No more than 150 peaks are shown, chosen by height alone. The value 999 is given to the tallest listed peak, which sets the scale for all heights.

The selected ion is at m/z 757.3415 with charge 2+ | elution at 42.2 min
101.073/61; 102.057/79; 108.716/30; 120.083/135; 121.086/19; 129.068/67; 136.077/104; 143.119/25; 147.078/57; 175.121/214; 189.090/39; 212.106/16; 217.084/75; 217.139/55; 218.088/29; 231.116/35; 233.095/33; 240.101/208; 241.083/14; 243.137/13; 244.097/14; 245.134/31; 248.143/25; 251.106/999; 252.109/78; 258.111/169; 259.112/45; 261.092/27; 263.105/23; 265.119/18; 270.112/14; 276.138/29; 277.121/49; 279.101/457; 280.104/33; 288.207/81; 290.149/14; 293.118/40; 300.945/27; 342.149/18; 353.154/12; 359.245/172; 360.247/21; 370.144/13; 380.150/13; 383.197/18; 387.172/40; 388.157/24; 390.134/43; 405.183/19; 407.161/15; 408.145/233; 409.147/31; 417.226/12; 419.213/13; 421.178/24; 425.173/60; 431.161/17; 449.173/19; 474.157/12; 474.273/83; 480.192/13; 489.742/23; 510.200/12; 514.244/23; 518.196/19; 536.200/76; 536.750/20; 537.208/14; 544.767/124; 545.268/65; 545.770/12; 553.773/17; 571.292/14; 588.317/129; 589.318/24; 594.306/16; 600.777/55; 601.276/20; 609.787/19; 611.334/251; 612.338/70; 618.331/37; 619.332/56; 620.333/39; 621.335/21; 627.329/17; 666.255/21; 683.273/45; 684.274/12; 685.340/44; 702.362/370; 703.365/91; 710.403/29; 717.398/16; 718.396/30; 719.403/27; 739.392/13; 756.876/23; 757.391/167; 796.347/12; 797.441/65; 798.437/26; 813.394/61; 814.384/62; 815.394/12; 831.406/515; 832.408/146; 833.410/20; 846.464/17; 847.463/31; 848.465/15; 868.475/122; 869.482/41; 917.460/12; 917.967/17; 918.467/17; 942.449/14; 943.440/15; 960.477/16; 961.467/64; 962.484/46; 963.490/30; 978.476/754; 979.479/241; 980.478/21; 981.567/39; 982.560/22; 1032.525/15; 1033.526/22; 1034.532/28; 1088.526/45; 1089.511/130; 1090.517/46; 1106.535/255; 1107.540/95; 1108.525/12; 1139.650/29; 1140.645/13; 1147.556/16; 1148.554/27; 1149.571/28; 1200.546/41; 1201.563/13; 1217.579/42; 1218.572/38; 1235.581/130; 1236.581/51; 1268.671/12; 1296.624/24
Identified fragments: 175.12 y1 +R, 288.21 y2 +L, 359.25 y3 +A, 474.27 y4 +D, 588.32 y5 +N, 702.36 y6 +N, 831.41 y7 +E, 978.48 y8 +F, 489.74 y8++, 1106.54 y9 +Q, 553.77 y9++, 1235.58 y10 +E, 279.10 b2 +DY, 408.15 b3 +E, 536.20 b4 +Q, 683.27 b5 +F, 571.29 y5-NH3, 685.34 y6-NH3, 813.39 y7-H2O, 814.38 y7-NH3, 1088.53 y9-H2O, 1089.51 y9-NH3, 544.77 y9-H2O++, 1217.58 y10-H2O, 261.09 b2-H2O, 390.13 b3-H2O, 518.20 b4-H2O, 666.26 b5-NH3, 251.11 a2, 380.15 a3, 240.10 EQ-H2O internal, 244.10 EN internal, 248.14 QF-CO internal, 258.11 EQ internal, 259.11 FE-H2O internal, 265.12 YE-CO internal, 276.14 QF internal, 277.12 FE internal, 293.12 YE internal, 387.17 EQF-H2O internal, 405.18 EQF internal, 421.18 YEQ internal, 101.07 immonium Q, 102.06 immonium E, 120.08 immonium F, 136.08 immonium Y, 121.09 immonium F iso1, 252.11 a2 iso1, 280.10 b2 iso1, 360.25 y3 iso1, 409.15 b3 iso1, 537.21 b4 iso1, 545.27 y9-H2O++ iso1, 545.77 y9-H2O++ iso2, 589.32 y5 iso1, 684.27 b5 iso1, 703.37 y6 iso1, 815.39 y7-NH3 iso1, 832.41 y7 iso1, 833.41 y7 iso2, 979.48 y8 iso1, 980.48 y8 iso2, 1090.52 y9-NH3 iso1, 1107.54 y9 iso1, 1218.57 y10-H2O iso1, 1236.58 y10 iso1
Top candidate: DYEQFENNDALR (prob. 0.99)
Modifications: none
Chemical formula: C64H92N18O25
Mass error: +13.4 ppm
Source protein: Deoxyadenosine kinase / Deoxyguanosine kinase (C122C_0436, A0A9Q3T044)
Precursor neutral mass: 1512.668 Da
Order not fixed by the main ion series: D1-Y2
Apparently also in the isolation window: MLEGTIASVPPQGGR (2+, m/z 756.91): 245.13 b2, 417.23 y4, 611.33 y6, 710.40 y7, 797.44 y8, 868.48 y9, 981.57 y10, 1268.67 y13

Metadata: Sample details: material: bacterial cells; medium: meat simulation medium; time: exponential growth phase. For digestion, trypsin was used. These are HCD spectra acquired on Q Exactive HF-X.